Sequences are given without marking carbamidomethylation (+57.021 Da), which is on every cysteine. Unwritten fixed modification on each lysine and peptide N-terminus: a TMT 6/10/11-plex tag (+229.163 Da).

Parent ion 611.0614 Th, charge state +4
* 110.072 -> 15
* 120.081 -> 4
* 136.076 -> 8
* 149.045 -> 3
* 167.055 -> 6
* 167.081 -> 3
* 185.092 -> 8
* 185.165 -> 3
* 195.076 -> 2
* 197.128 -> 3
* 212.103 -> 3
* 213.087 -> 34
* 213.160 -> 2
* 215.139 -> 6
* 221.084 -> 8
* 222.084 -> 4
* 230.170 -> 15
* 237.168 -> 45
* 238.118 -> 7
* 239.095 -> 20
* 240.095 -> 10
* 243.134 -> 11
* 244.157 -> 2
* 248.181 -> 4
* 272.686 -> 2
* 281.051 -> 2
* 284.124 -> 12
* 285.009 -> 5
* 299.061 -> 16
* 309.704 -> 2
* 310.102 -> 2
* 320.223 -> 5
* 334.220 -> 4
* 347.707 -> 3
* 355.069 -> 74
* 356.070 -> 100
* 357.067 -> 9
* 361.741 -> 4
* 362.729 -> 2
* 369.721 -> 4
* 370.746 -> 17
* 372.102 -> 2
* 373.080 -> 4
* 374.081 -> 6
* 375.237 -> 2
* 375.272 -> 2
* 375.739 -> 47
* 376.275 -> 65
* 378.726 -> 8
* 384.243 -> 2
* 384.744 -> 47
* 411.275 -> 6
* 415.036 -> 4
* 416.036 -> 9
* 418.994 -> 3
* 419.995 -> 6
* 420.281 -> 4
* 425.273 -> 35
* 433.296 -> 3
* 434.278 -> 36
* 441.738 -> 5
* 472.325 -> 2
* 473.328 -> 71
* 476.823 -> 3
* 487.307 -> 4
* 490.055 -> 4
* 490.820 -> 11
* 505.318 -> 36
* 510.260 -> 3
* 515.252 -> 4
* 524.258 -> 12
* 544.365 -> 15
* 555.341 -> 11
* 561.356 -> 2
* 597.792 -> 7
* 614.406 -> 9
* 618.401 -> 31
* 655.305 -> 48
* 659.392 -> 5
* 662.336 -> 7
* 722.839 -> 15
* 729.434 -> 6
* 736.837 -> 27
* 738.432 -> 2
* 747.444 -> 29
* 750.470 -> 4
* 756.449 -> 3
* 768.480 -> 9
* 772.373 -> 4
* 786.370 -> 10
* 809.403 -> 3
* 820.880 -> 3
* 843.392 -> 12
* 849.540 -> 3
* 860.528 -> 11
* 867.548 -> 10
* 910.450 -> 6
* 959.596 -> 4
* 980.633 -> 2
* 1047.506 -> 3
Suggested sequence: YGPDFTHFDYVNPDAPK
Confidence in the match: confident
Molecular formula: C109[13C]8H163N23[15N]2O32; Calculated monoisotopic mass: 2440.2105 Da; Mass error: +2.4 ppm; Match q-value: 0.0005; Precursor neutral mass: 2440.216 Da; Residues whose order the peaks leave open: Y1-D4
Fragment annotation: y(2) = 473.328; y(1) = 376.275; b(9)²⁺ = 655.305; y(2)²⁺ = 237.168; b(10)²⁺ = 736.837; y(3) = 544.365; imm H = 110.072; whole tag = 230.170; b(12)²⁺ = 843.392; b(7)²⁺ = 524.258; int. PDA = 284.124; b(11)²⁺ = 786.370; y(5)²⁺ = 378.726; imm Y = 136.076; b(8)²⁺ = 597.792; b(4) = 662.336; b(6) = 910.450; y(4) = 659.392; imm F = 120.081; b(7)-H2O²⁺ = 515.252; y(5)-H2O²⁺ = 369.721; y(5) = 756.449; b(5) = 809.403; b(7) = 1047.506; y(5)-H2O = 738.432; y(3)²⁺ = 272.686

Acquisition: The sample was taken from Oceanidesulfovibrio marinus. Conditions of this sample: run type: fraction series; strain: CS1; material: cells. Proteolytic enzyme: trypsin. Mass spectrometer: Q Exactive Plus. Fragmentation method: HCD.